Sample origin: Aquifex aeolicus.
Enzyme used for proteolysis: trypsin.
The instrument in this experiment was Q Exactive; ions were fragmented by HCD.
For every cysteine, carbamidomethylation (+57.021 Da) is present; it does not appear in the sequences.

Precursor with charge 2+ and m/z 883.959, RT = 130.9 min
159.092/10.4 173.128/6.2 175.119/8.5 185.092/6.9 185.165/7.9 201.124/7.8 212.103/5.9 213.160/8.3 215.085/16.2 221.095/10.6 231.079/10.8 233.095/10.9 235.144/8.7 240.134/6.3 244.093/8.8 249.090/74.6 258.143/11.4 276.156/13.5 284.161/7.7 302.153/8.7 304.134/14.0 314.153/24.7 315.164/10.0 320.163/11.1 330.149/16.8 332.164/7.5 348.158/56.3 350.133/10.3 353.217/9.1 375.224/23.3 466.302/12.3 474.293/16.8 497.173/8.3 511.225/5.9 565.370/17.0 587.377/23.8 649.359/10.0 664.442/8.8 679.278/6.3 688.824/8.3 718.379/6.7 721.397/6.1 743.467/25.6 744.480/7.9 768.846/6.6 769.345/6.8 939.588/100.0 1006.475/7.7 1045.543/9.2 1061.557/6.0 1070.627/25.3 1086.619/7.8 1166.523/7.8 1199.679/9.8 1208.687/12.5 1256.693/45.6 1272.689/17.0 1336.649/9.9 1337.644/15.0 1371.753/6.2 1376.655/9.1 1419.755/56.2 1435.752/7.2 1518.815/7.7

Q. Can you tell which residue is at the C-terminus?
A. K, that is, lysine.

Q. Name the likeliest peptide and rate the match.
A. M[Oxidation]TVYGEMPVGVLVVEK (0.99)

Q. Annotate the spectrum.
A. 173.128 (internal TV-CO); 185.092 (b2-CH4SO); 185.165 (internal VL-CO); 201.124 (internal TV); 213.160 (internal VL); 221.095 (a2); 231.079 (b2-H2O); 249.090 (b2); 258.143 (y2-H2O); 276.156 (y2); 284.161 (b3-CH4SO); 320.163 (a3); 330.149 (b3-H2O); 348.158 (b3); 350.133 (internal YGE); 353.217 (internal PVGV); 375.224 (y3); 466.302 (internal PVGVL); 474.293 (y4); 511.225 (b4); 565.370 (internal PVGVLV); 587.377 (y5); 679.278 (b6-H2O); 743.467 (y7); 939.588 (y9); 1070.627 (y10); 1199.679 (y11); 1256.693 (y12); 1419.755 (y13); 1518.815 (y14)